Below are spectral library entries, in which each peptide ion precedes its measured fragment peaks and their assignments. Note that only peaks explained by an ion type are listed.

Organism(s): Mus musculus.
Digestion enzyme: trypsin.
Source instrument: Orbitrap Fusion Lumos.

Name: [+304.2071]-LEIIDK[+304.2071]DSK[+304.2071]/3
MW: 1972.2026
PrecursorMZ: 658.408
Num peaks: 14
305.214 81 cleaved tag
390.303 28 a1
418.298 57 b1
451.319 100 y1
519.308 10 y8 3+
519.343 12 a2
538.350 68 y2
543.343 20 y4 2+
547.339 82 b2
653.377 22 y3
660.423 40 b3
773.507 24 b4
888.532 45 b5
1435.863 14 b7
Posterior probability: 0.99

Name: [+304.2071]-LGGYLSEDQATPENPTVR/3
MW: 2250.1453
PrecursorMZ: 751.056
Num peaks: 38
136.075 25 Y immonium
158.092 4 y1-NH3
175.118 26 y1
181.097 5 TP-H2O internal
183.112 5 LS-H2O internal
189.086 7 SE-CO internal
199.071 5 SE-H2O internal
199.107 10 TP internal
201.123 7 LS internal
217.081 15 SE internal
227.102 10 PE internal
244.092 12 DQ internal
274.186 5 y2
305.214 25 cleaved tag
332.108 9 SED internal
341.145 11 PEN internal
390.303 6 a1
418.297 20 b1
455.259 11 y4-NH3
472.287 25 y4
475.320 11 b2
532.340 46 b3
569.304 10 y5-NH3
586.330 27 y5
667.408 33 a4
695.403 100 b4
715.372 10 y6
780.492 7 a5
795.397 4 y7-NH3
808.487 41 b5
812.424 91 y7
877.507 13 b6-H2O
895.520 15 b6
913.472 32 y8
984.510 16 y9
1024.559 5 b7
1112.563 4 y10
1139.588 14 b8
Posterior probability: 0.99

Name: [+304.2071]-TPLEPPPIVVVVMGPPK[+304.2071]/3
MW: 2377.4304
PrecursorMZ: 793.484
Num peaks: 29
171.149 2 VV-CO internal
195.112 2 PP internal
199.143 3 VV internal
227.102 2 EP internal
305.214 4 cleaved tag
451.319 16 y1
504.318 28 PPPIV internal
548.372 27 y2
588.403 1 a3
603.386 12 PPPIVV internal
615.386 4 y9 2+
616.398 9 b3
645.424 37 y3
702.446 24 y4
717.445 4 a4
727.430 2 b4-H2O
745.440 100 b4
824.482 4 b5-H2O
833.486 7 y5
842.493 28 b5
921.535 3 b6-H2O
932.552 5 y6
939.546 17 b6
1036.603 8 b7
1121.688 3 a8
1131.673 3 b8-H2O
1149.682 10 b8
1248.750 13 b9
1347.821 2 b10
Posterior probability: 0.99